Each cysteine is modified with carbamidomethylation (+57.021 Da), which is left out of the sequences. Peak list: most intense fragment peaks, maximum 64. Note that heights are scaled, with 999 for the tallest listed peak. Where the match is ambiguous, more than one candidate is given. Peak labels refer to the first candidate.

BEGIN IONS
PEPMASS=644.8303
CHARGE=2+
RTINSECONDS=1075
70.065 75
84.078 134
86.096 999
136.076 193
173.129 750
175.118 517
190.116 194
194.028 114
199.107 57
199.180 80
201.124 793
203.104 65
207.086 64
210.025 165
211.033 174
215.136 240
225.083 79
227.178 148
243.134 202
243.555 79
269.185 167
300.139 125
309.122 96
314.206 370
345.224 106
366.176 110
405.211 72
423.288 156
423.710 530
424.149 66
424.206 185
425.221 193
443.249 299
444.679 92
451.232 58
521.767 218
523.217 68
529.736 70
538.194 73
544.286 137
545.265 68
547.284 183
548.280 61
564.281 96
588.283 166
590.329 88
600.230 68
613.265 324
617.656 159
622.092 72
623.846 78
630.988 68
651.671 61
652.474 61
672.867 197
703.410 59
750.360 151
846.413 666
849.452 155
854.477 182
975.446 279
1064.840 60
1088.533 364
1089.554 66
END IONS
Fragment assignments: 175.118 is y1 +R; 345.224 is y3 +GL; 547.284 is y5 +SD; 846.413 is y8 +PMA; 423.710 is y8++; 975.446 is y9 +E; 1088.533 is y10 +I; 201.124 is b2 +TV; 314.206 is b3 +I; 443.249 is b4 +E; 366.176 is y7-H2O++; 173.129 is a2; 243.134 is int IE; 300.139 is int PMA; 70.065 is imm(P); 86.096 is imm(L/I)
ID: TVIEPMASDGLR (99%)
PTMs: none; Matched intensity: 53%; Backbone bonds with an ion: 6 of 11; Species: Equus caballus; Precursor neutral mass: 1287.646 Da; Stretches of unproven order: T1-V2, P5-A7, S8-D9, G10-L11

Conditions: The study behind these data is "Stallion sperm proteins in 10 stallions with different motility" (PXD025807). In terms of species, the sample is from Equus caballus. Sample conditions: material: spermatozoa; method: reversed-phase UHPLC, positive ESI, Q-TOF, auto MS/MS, label-free. The protease here was trypsin. Ions fragmented via CID.